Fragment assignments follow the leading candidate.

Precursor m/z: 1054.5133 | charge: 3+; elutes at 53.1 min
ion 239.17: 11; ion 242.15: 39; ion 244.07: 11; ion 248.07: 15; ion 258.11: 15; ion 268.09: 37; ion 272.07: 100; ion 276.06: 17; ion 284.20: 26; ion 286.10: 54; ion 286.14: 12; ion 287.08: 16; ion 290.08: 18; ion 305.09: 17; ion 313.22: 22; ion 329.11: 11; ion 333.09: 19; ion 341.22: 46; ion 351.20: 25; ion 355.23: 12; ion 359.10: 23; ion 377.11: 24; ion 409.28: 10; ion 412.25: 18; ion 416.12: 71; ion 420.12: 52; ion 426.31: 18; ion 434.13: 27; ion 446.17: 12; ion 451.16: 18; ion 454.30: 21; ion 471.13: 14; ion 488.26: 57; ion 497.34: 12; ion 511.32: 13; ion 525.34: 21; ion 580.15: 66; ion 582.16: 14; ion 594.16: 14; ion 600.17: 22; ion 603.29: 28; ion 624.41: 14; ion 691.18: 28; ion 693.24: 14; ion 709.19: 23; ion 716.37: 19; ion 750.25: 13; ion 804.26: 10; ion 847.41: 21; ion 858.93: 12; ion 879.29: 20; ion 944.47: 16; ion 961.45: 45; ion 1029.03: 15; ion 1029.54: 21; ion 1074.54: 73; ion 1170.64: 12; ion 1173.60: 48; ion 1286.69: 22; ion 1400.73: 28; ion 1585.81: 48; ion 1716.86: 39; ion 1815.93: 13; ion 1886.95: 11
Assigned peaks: y3 351.20, y4 488.26, y5 603.29, y6 716.37, y7 847.41, y8 961.45, y9 1074.54, y10 1173.60, y11 1286.69, y12 1400.73, y14 1585.81, y15 1716.86, y15^2+ 858.93, y16 1815.93, y17 1886.95, y19^2+ 1029.03, y22^2+ 1170.64, b2 290.08, b3 377.11, b4 434.13, b5 594.16, b6 709.19, b8 879.29, b2-H2O 272.07, b3-H2O 359.10, b4-H2O 416.12, b6-H2O 691.18, b7-H2O 804.26, internal-GLA 242.15, internal-C[Carbamidomethyl]S 248.07, internal-C[Carbamidomethyl]D 276.06, internal-IGL 284.20, internal-DIG 286.14, internal-C[Carbamidomethyl]SG-H2O 287.08, internal-C[Carbamidomethyl]SG 305.09, internal-GC[Carbamidomethyl]D 333.09, internal-GLIG 341.22, internal-IGLA 355.23, internal-SGC[Carbamidomethyl]D 420.12, internal-GC[Carbamidomethyl]DI 446.17, y19^2+ 13C 1029.54
Proposed peptides:
* [Acetyl]-SC[Carbamidomethyl]SGC[Carbamidomethyl]DIGLIGLAVMGQNLVLNMLDHGFK (confidence 99%)
Modifications: acetylation on the N-terminus, carbamidomethylation on C2 and carbamidomethylation on C5
Molecular formula: C135H221N37O42S4
Calculated monoisotopic mass: 3160.5178 Da
Share of listed intensity explained: 72%
Cleavages seen: 22 of 28
Protein's organism: Echinococcus multilocularis
Neutral mass: 3160.518 Da
Order not fixed by the main ion series: S1-C2, G11-L12, G16-Q17, G27-K29

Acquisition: Organism of origin: Echinococcus multilocularis. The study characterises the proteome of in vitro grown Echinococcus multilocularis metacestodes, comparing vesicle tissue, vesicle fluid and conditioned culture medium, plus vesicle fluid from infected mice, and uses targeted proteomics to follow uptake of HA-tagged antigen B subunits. Experimental condition: material: metacestode vesicle tissue; method: nanoLC C18, Q Exactive, data-dependent label-free. Digested with trypsin. MS2 fragmentation method: HCD.